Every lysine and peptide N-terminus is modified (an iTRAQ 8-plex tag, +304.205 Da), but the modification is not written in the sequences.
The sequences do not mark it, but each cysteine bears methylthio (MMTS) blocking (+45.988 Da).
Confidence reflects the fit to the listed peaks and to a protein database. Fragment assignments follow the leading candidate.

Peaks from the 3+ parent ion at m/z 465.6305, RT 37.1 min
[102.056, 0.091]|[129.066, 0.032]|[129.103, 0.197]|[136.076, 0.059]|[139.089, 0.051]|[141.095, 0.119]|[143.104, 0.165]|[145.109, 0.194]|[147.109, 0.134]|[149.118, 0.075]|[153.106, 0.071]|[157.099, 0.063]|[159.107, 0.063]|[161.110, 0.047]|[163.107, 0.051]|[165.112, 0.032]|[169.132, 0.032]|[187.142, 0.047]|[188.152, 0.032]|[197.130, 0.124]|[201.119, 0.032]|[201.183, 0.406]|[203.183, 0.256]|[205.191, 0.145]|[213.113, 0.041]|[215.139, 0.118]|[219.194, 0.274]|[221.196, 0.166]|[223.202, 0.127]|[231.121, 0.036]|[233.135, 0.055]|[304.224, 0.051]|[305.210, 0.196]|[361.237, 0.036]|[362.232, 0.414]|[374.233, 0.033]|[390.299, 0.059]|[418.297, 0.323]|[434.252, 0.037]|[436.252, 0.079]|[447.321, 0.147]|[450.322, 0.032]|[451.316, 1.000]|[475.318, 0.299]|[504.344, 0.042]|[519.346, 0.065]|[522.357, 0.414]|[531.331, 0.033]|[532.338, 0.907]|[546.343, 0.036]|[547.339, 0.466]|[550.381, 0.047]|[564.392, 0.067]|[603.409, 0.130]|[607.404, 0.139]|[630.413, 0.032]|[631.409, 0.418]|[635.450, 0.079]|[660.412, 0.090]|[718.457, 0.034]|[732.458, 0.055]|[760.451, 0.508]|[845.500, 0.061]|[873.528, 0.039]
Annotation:
451.316 → y1
522.357 → y2
635.450 → y3
362.232 → b1
475.318 → b2
532.338 → b3
631.409 → b4
760.451 → b5
873.528 → b6
374.233 → y4-NH3++
447.321 → a2
504.344 → a3
603.409 → a4
732.458 → a5
129.103 → internal GV-CO
157.099 → internal GV
102.056 → Imm-E
305.210 → cleaved tag
Call: GLGVEIAK (prob. 0.99)
PTMs: only the fixed ones | Elemental formula: C49[13C]14H111N15[15N]2O17 | Calculated mass: 1393.8754 Da | Error: -4.1 ppm | Matched intensity: 52% | Bond coverage: 7 of 7 | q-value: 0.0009 | From protein: Ubiquitin-like modifier-activating enzyme 1 (UBA1, P22314) | Protein positions: 82-89 | Precursor neutral mass: 1393.870 Da | Residues whose order the peaks leave open: none

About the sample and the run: The sample is from Homo sapiens. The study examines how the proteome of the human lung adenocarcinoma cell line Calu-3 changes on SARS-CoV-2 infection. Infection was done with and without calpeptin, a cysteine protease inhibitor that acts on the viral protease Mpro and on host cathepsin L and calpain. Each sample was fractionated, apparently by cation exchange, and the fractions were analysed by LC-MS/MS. Recorded for this sample: strain: Calu-3; material: cells. Proteins were digested with trypsin. Note that the instrument was TripleTOF 5600.